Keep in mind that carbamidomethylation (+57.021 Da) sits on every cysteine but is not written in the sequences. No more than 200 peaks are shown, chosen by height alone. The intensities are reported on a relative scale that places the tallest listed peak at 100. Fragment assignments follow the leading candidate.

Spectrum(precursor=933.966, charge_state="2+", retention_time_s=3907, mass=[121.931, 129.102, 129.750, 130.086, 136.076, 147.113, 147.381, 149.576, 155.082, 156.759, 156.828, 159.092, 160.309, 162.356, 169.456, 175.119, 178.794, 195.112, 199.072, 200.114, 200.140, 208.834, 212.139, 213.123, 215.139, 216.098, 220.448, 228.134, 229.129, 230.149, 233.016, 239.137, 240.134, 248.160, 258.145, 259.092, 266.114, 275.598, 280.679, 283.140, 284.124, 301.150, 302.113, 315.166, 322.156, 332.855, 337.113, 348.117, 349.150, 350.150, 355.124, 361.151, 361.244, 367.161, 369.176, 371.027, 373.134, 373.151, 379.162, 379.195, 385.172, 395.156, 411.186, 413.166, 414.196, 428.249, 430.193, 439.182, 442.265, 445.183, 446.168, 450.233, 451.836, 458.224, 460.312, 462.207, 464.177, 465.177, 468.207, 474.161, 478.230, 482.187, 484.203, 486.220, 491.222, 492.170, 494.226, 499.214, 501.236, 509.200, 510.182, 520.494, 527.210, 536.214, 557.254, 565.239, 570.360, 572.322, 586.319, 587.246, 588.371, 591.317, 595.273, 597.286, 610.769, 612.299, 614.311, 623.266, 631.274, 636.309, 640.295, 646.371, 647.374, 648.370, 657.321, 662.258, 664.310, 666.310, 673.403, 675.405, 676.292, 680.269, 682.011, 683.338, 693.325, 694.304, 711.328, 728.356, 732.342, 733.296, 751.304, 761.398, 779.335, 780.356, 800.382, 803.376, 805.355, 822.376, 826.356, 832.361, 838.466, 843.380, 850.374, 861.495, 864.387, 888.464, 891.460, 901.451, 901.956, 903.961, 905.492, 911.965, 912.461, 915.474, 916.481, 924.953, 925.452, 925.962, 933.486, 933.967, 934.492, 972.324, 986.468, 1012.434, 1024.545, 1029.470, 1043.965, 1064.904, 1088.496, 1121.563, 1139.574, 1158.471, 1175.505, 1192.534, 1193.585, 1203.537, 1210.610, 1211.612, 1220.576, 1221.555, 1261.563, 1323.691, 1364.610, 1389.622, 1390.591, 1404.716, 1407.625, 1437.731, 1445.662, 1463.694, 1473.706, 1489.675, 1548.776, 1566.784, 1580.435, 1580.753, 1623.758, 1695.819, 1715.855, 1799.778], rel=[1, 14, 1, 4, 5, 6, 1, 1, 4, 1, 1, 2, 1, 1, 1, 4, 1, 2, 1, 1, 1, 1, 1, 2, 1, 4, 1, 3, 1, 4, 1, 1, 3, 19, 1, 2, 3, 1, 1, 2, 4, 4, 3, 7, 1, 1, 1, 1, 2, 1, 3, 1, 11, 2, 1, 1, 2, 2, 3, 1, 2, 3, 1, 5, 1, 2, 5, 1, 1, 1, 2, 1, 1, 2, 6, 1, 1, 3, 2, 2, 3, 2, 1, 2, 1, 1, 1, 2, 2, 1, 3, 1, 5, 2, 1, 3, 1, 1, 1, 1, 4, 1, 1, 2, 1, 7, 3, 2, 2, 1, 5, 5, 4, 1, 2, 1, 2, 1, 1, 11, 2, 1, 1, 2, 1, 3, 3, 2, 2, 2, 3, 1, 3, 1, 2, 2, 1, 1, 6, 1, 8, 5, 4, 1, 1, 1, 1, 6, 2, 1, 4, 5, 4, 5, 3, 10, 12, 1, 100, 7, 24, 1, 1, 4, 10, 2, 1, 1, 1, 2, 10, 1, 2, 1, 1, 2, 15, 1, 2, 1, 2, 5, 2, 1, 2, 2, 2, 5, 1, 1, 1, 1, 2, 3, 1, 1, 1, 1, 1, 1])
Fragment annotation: 147.113 = y1 | 248.160 = y2 | 361.244 = y3 | 460.312 = y4 | 588.371 = y5 | 675.405 = y6 | 838.466 = y7 | 1024.545 = y8 | 1139.574 = y9 | 1210.610 = y10 | 1323.691 = y11 | 1437.731 = y12 | 1566.784 = y13 | 1695.819 = y14 | 301.150 = b2 | 430.193 = b3 | 657.321 = b5 | 728.356 = b6 | 843.380 = b7 | 1029.470 = b8 | 1192.534 = b9 | 1407.625 = b11 | 129.102 = y1-H2O | 130.086 = y1-NH3 | 230.149 = y2-H2O | 570.360 = y5-H2O | 1121.563 = y9-H2O | 1193.585 = y10-NH3 | 1548.776 = y13-H2O | 283.140 = b2-H2O | 284.124 = b2-NH3 | 413.166 = b3-NH3 | 527.210 = b4-NH3 | 640.295 = b5-NH3 | 711.328 = b6-NH3 | 826.356 = b7-NH3 | 1012.434 = b8-NH3 | 1175.505 = b9-NH3 | 631.274 = b10-H2O^2 | 1390.591 = b11-NH3 | 924.953 = p-H2O^2 | 933.967 = p^2 | 200.140 = internal NL-CO | 215.139 = internal IT | 216.098 = internal SQ | 228.134 = internal NL | 259.092 = internal EE | 302.113 = internal DW | 315.166 = internal SQV | 322.156 = internal WY-CO | 350.150 = internal WY | 355.124 = internal EEN-H2O | 361.151 = internal YSQ-H2O | 373.134 = internal EEN | 373.151 = internal ADW | 379.162 = internal YSQ | 414.196 = internal NLAD | 428.249 = internal SQVI | 442.265 = internal QVIT | 465.177 = internal DWY | 478.230 = internal YSQV | 486.220 = internal EENL | 536.214 = internal ADWY | 565.239 = internal WYSQ | 136.076 = Y immonium | 159.092 = W immonium | 925.452 = p-H2O^2+i | 1211.612 = y10+i
Proposed sequence: [+43.0058]-KEENLADWYSQVITK
Probability: 99%
Not ruled out: none found
Modified residues: carbamylation on the N-terminus | Theoretical neutral mass: 1865.9159 Da | Cleavages seen: 14 of 14 | Taxon: Homo sapiens | Neutral mass: 1865.917 Da | Order not shown by the fragments: none

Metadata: The sample was sourced from Homo sapiens. The sample: clinical group: histologically normal; time: adult; material: CD4+ T cells; extract: basic reversed-phase peptide fractionation; method: basic reversed-phase fractionation, LTQ Orbitrap Elite; fraction: 11. The proteins underwent trypsin digestion. Fragmentation used: HCD.